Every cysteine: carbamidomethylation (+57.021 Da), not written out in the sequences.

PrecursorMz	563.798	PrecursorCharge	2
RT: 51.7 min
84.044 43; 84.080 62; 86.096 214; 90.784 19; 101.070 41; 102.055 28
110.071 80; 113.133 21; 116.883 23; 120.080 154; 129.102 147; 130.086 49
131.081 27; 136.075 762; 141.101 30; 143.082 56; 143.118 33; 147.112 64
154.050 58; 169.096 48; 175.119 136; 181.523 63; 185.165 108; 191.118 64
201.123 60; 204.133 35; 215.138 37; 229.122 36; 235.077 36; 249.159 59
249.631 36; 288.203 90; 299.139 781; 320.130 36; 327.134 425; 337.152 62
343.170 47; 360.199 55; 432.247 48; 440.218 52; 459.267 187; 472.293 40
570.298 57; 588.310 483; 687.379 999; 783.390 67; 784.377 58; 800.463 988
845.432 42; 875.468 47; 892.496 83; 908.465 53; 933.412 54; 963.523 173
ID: YYIVEVNAR
Estimated probability: 99%
Mods: none; Elemental formula: C52H79N13O15; Calculated mass: 1125.5819 Da; Intensity explained: 72%; Source protein: Carbamoylphosphate synthetase (TGME49_215260, S8EZC1); Residues: 767-775; Neutral mass: 1125.581 Da; Order taken from the database: N7-A8
Fragment matches: y1 (175.119); y3 (360.199); y4 (459.267); y5 (588.310); y6 (687.379); y7 (800.463); y8 (963.523); b2 (327.134); b3 (440.218); y3-17 (343.170); y5-18 (570.298); a2 (299.139); imm. E-18 (84.044); imm. L/I (86.096); imm. E (102.055); imm. Y (136.075)

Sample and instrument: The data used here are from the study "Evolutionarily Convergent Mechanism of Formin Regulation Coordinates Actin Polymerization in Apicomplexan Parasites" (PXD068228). The sample material stems from Toxoplasma gondii ME49. Conditions of this sample: strain: ME49; extract: in-gel tryptic digest. Digestion protease: trypsin. The peptides were measured on Orbitrap Eclipse.